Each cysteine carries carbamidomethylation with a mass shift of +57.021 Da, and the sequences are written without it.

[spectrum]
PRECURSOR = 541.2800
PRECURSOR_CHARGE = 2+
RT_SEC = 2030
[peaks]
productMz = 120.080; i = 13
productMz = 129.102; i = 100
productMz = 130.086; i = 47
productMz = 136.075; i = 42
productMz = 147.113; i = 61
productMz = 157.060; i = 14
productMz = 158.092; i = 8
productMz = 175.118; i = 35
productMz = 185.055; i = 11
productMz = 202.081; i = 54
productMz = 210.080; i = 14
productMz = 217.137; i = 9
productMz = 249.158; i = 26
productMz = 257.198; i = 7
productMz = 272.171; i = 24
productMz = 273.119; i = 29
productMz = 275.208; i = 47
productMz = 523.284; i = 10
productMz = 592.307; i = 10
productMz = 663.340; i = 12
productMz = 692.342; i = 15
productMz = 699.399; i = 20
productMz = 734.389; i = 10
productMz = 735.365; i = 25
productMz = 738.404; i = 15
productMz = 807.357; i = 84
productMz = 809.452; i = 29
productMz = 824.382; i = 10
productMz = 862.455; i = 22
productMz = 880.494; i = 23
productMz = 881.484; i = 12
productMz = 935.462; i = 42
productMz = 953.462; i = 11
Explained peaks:
- y1 +K, 147.113
- y2 +K, 275.208
- y7, 738.404
- y8 +A, 809.452
- y9 +A, 880.494
- b2 +SN, 202.081
- b3 +A, 273.119
- b9, 807.357
- b10 +K, 935.462
- y1-H2O, 129.102
- y1-NH3, 130.086
- y2-H2O, 257.198
- b2-NH3, 185.055
Suggested sequence: SNAAAAALDKK + a sodium ion in place of a proton (+21.982 Da) (site open) (0.90)
Neutral mass: 1080.545 Da

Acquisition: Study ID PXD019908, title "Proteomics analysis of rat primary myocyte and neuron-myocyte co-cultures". The specimen is from Rattus norvegicus. Cleaved with trypsin. MS instrument: Q Exactive.